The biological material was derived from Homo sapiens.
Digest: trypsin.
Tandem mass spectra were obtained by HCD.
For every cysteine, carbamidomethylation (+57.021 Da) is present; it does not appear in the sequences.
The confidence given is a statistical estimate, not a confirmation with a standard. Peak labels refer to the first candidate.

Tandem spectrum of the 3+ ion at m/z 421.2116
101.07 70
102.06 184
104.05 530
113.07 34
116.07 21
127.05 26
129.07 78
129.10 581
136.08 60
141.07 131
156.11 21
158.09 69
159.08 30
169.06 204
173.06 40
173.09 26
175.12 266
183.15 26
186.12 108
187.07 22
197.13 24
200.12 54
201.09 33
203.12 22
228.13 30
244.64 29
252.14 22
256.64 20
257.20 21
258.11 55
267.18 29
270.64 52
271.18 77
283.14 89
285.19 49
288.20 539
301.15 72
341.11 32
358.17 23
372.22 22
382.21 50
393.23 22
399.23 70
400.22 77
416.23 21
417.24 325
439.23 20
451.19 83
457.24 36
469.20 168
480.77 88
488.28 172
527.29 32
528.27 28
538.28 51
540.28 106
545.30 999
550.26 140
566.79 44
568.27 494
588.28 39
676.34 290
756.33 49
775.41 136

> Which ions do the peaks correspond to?
GA-CO internal 101.07
a1 102.06
immonium M 104.05
GA internal 129.07
y1-NH3 158.09
a2 159.08
b2-H2O 169.06
GN[+0.9840] internal 173.06
AE-CO internal 173.09
y1 175.12
GK internal 186.12
b2 187.07
y3-H2O^2 200.12
AE internal 201.09
y4^2 244.64
GAE internal 258.11
y2-NH3 271.18
GKV internal 285.19
y2 288.20
N[+0.9840]GK internal 301.15
b4-H2O 341.11
GN[+0.9840]GK internal 358.17
y3-H2O 399.23
y3-NH3 400.22
GKVM internal 416.23
y3 417.24
b5-H2O 469.20
y9^2 480.77
y4 488.28
y5-H2O 527.29
y5-NH3 528.27
y10^2 538.28
y5 545.30
y11^2 566.79
b6-H2O 568.27
y6 676.34
b8-H2O 756.33
y7 775.41

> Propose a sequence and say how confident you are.
EGN[+0.9840]GKVMGAELR (prob. 0.99)

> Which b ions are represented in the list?
b2.

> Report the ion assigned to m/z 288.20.
m/z: 288.20 | Ion: y2 | Description: the last 2 residues (LR), charge 1+

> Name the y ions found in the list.
y1, y2, y3, y4, y5, y6, y7, y9, y10 and y11.

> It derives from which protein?
Myosin light chain 6B (MYL6B, P14649), residues 156 to 167.